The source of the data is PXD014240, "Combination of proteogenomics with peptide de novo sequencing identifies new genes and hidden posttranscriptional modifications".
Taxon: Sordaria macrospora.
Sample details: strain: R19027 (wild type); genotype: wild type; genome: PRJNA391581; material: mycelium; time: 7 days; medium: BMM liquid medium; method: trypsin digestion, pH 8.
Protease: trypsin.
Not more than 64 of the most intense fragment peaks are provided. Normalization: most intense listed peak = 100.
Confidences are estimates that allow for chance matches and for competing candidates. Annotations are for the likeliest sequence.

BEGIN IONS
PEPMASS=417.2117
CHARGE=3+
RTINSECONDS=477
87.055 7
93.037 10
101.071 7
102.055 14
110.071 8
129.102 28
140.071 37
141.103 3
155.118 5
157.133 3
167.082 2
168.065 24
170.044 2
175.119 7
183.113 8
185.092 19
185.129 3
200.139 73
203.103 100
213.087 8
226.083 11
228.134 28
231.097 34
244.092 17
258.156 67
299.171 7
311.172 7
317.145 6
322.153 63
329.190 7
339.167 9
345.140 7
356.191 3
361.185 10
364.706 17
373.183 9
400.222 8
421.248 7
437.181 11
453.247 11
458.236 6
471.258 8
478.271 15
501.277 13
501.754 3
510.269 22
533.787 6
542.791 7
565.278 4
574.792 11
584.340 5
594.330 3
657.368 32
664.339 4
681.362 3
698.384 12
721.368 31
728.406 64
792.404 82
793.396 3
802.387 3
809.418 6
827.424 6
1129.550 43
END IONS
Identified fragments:
175.12 → y1 +R
322.15 → y2 +M[Oxidation]
437.18 → y3 +D
565.28 → y4 +K
664.34 → y5 +V
721.37 → y6 +G
361.19 → y6 2+
792.40 → y7 +A
453.25 → y8 2+ +I
510.27 → y9 2+ +N
574.79 → y10 2+ +E
231.10 → b2 +TE
345.14 → b3 +N
258.16 → y2-CH4SO
373.18 → y3-CH4SO
501.28 → y4-CH4SO
657.37 → y6-CH4SO
329.19 → y6-CH4SO 2+
728.41 → y7-CH4SO
421.25 → y8-CH4SO 2+
478.27 → y9-CH4SO 2+
501.75 → y9-NH3 2+
542.79 → y10-CH4SO 2+
213.09 → b2-H2O
203.10 → a2
317.15 → a3
228.13 → int. AGV
299.17 → int. NIA
356.19 → int. NIAG
400.22 → int. GVKD
87.06 → imm(N)
102.06 → imm(E)
Peptide call: TENIAGVKDM[Oxidation]R [0.99]
PTMs: oxidation on M10 | Molecular formula: C50H88N16O19S | Theoretical neutral mass: 1248.6132 Da | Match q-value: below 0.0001 | From protein: GTP cyclohydrolase II (SMACR_07018, A0A8S8ZCW7) | Location: 427-437 | Organism: Sordaria macrospora | Precursor neutral mass: 1248.613 Da